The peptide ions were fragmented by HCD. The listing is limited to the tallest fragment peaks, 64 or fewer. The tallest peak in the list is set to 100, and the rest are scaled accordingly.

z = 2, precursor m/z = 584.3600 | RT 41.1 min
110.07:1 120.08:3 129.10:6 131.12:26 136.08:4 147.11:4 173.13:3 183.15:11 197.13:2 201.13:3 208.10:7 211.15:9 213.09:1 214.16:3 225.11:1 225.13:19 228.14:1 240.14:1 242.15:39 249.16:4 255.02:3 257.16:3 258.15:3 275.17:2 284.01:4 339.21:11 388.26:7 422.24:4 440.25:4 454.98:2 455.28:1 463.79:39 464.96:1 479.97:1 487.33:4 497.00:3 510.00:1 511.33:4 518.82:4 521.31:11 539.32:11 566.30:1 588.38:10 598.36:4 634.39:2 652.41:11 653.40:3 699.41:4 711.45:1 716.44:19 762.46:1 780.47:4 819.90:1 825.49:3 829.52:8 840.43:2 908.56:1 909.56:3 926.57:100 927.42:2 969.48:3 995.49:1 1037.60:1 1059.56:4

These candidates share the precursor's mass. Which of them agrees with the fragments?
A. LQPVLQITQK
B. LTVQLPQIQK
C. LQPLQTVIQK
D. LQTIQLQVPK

The answer is C, LQPLQTVIQK. The b and y ions that match come to 7 for A, 5 for B, 12 for C and 5 for D.

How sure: fairly confident, 90%
Peak identities: 926.57 y8+ | 463.79 y8++ | 242.15 b2+ | 225.13 b2-NH3+ | 716.44 y6+ | 183.15 int(PL-CO) | 339.21 b3+ | 652.41 int(PLQTVI) | 539.32 int(PLQTV) | 588.38 y5+ | 211.15 int(PL) | 829.52 y7+ | 388.26 y3+ | 129.10 y1-H2O+ | 518.82 y9-H2O++ | 487.33 y4+ | 440.25 int(PLQT) | 147.11 y1+ | 699.41 y6-NH3+ | 780.47 b7+ | 173.13 int(TV-CO) | 214.16 a2+ | 201.13 int(TV) | 258.15 y2-NH3+ | 257.16 y2-H2O+ | 275.17 y2+ | 762.46 b7-H2O+ | 1037.60 y9-NH3+ | 455.28 y8-NH3++ | 908.56 y8-H2O+